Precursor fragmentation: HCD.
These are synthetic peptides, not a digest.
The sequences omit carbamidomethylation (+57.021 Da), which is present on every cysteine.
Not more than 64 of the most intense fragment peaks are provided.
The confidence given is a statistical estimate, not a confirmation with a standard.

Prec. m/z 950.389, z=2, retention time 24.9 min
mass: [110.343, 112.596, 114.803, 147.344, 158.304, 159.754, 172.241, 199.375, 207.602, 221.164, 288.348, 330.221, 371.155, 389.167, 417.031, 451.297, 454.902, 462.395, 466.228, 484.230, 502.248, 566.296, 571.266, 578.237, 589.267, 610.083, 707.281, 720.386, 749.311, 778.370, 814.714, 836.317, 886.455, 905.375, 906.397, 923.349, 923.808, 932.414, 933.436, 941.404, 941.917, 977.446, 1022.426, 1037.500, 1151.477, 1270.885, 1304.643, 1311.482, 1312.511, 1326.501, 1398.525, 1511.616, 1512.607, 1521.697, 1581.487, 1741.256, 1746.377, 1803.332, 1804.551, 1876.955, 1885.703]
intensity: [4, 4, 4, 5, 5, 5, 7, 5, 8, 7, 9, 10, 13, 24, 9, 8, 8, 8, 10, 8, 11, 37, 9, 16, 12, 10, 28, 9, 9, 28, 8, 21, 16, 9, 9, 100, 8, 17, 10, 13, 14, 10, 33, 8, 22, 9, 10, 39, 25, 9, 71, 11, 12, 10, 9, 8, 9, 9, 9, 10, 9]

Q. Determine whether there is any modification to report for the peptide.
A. Modifications to report: none.

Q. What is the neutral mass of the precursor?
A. 1898.763 Da; that is (m/z − 1.00728) times 2.

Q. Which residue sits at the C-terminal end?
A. Arginine, symbol R.

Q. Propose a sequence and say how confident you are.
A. ATSELSCEVSEENCER
Conf.: 99%

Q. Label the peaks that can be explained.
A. 578.237 [y4], 707.281 [y5], 836.317 [y6], 923.349 [y7], 1022.426 [y8], 1151.477 [y9], 1311.482 [y10], 1398.525 [y11], 1511.616 [y12], 389.167 [b4], 502.248 [b5], 749.311 [b7], 371.155 [b4-H2O], 571.266 [b6-H2O], 1512.607 [y12 isotope]